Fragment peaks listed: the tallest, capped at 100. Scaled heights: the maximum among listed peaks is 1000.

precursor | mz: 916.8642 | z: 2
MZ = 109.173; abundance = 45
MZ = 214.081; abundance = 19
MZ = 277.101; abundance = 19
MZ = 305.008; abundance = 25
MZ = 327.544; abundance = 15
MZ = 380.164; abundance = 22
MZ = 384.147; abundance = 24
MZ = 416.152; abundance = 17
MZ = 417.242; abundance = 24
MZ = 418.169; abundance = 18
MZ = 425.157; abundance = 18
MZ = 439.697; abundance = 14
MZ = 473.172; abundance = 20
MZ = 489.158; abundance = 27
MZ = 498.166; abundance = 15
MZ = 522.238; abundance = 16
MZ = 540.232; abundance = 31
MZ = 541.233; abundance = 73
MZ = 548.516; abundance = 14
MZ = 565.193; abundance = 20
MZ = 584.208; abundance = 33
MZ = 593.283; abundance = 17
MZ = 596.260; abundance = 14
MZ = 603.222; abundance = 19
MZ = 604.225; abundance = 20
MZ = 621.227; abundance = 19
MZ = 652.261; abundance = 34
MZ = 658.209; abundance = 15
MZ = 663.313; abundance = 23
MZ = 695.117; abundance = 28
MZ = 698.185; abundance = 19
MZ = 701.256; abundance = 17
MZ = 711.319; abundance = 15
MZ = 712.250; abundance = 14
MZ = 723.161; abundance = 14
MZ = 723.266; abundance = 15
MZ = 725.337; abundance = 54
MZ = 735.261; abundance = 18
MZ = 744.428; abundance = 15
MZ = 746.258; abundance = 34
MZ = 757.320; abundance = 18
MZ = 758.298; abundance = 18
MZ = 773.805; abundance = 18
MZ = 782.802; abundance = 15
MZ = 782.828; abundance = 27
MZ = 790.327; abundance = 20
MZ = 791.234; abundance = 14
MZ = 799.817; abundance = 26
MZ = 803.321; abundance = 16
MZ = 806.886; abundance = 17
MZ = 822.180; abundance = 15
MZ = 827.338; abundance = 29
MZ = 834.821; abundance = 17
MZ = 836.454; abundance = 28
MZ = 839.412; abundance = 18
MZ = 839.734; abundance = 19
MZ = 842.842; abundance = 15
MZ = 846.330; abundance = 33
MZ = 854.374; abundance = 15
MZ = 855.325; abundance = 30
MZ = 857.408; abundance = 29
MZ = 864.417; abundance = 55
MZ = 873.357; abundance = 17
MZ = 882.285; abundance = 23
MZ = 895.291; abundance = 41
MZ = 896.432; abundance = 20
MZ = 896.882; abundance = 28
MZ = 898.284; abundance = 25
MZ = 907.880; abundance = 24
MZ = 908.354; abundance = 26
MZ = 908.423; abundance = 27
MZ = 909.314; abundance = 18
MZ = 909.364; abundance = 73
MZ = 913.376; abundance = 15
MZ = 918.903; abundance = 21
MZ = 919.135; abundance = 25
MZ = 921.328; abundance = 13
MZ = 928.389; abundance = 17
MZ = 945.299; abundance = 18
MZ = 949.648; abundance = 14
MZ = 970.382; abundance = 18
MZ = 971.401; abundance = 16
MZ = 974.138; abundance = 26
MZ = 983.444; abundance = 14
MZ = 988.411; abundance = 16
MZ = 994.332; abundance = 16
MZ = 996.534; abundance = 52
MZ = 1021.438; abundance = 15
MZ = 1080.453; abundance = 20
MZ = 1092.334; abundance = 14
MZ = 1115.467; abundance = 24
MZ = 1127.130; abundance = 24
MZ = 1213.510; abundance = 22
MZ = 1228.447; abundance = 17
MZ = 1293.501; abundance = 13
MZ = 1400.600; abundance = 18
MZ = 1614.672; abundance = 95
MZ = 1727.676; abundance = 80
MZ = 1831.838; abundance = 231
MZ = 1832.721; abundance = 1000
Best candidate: SMGSQEDDSGNK(cam)PSSYS, probable, 90%
Monoisotopic mass: 1831.7167 Da
Explained intensity: 44%
Bond coverage: 10 of 16
Protein: COP9 signalosome complex subunit 3 (Cops3, O88543)
Position in protein: 407-423
Measured neutral mass: 1831.714 Da
Residues the ladder does not order: G3-E6, S9-G10, P13-S15
Identified fragments: 540.232 = y5 | 725.337 = y6 | 983.444 = y9 | 1213.510 = y11 | 1614.672 = y15 | 873.357 = y16^2 | 735.261 = b7 | 994.332 = b10 | 1293.501 = b12 | 782.802 = b15^2 | 1727.676 = b16 | 439.697 = y8-H2O^2 | 1080.453 = y10-H2O | 541.233 = y10-NH3^2 | 473.172 = b5-H2O | 773.805 = b15-H2O^2 | 855.325 = b16-H2O^2 | 908.354 = precursor-NH3^2 | 1832.721 = precursor

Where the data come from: Sample species: Mus musculus. Recorded for this sample: material: sperm; genotype: wild type; extract: urea lysate, trypsin digest. The peptides come from proteins digested with trypsin. What were the spectra measured on? timsTOF Pro.